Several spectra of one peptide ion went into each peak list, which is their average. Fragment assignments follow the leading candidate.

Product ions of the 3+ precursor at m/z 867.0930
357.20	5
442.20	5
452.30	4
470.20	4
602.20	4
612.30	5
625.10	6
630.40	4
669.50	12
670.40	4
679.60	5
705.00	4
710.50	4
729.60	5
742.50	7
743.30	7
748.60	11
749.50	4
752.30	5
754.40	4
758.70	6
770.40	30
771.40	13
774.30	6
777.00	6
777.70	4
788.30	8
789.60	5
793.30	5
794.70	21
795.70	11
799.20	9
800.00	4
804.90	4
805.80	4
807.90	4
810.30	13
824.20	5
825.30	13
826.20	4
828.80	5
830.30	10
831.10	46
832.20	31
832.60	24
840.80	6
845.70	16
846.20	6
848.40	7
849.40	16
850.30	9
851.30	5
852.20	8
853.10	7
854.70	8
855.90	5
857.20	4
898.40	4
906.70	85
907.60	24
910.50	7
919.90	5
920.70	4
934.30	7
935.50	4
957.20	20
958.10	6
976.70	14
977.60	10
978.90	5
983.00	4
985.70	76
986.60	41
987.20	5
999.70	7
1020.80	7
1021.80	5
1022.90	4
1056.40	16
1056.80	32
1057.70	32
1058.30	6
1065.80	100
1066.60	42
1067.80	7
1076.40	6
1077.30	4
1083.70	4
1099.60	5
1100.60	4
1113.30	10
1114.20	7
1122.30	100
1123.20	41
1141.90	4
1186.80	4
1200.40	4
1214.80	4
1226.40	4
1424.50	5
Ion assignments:
y7	669.50
y10	1056.80
y12²⁺	679.60
y16²⁺	906.70
y18²⁺	985.70
y19²⁺	1065.80
y20²⁺	1122.30
y20³⁺	748.60
b4	357.20
b5	470.20
b6	630.40
b8	788.30
b20²⁺	1099.60
y18-H2O²⁺	976.70
y20-H2O²⁺	1113.30
b5-H2O	452.30
b8-H2O	770.40
y15-H2O²⁺ or y15-NH3²⁺	849.40
y17²⁺ or b17-H2O²⁺	957.20
y7 iso1	670.40
b8-H2O iso1	771.40
Top hit: GEGILC[Carbamidomethyl]GTPEEVWDC[Carbamidomethyl]VKPVAGGLR
Estimated confidence: good
Modified residues: carbamidomethylation on C6 and carbamidomethylation on C15
Elemental formula: C112H179N31O36S2
Calculated monoisotopic mass: 2598.2570 Da
Intensity explained: 44%
Backbone bonds with an ion: 8 of 23
Residues the ladder does not order: G1-I4, G7-T8, P9-V12, W13-D14, C15-K17, P18-A20, G21-R24

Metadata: Taxon: Rattus norvegicus. Fragmentation | CID. The fragment scans are low resolution (about ±0.5 m/z).